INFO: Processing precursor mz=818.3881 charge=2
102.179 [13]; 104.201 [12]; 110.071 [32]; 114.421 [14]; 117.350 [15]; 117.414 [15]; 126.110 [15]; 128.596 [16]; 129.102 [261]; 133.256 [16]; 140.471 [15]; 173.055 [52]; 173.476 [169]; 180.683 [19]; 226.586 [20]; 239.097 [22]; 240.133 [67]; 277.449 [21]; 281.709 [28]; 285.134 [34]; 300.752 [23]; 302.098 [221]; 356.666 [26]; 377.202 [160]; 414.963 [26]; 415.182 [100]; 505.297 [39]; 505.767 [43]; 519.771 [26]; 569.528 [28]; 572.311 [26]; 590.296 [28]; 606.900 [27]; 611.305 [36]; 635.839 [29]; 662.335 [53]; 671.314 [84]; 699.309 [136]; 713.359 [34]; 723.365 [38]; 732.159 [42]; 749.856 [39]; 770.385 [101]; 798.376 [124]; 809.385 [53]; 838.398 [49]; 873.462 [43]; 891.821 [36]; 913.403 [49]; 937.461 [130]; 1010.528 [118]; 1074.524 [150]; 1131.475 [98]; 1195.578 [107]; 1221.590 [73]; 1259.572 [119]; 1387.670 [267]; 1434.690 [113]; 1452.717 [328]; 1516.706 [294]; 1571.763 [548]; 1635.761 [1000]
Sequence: GDEIFHVDM(ox)AKKET (confidence 0.99)
Calculated mass: 1634.7610 Da
Precursor error: +0.4 ppm
Backbone bonds with an ion: 11 of 13
Source protein: HLA class II histocompatibility antigen, DR alpha chain (HLA-DRA, P01903)
Observed mass: 1634.762 Da
Residues whose order the peaks leave open: G1-D2, M9-A10
Peak annotations: y3 +KET = 377.20; y4 +K = 505.30; y6 +M(ox)A = 723.37; y7 +D = 838.40; y8 +V = 937.46; y9 +H = 1074.52; y10 +F = 1221.59; y10²⁺ = 611.31; b2 +GD = 173.06; b3 +E = 302.10; b4 +I = 415.18; b6 +FH = 699.31; b7 +V = 798.38; b8 +D = 913.40; b10 +M(ox)A = 1131.48; b11 +K = 1259.57; b12 +K = 1387.67; b13 +E = 1516.71; y8-CH4SO = 873.46; y9-CH4SO = 1010.53; b11-CH4SO = 1195.58; b13-CH4SO = 1452.72; b13-H2O²⁺ = 749.86; a6 = 671.31; a7 = 770.39; prec-H2O²⁺ = 809.39; prec = 1635.76; immonium H = 110.07

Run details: In terms of species, the sample is from Homo sapiens. Experimental condition: material: B lymphoblastoid cells (EBV-transformed), HLA-DQ8 immunopurified peptides; extract: anti-HLA-DQ immunoaffinity, acid elution. Enzyme field: none; sample not digested. Source instrument: Orbitrap Fusion.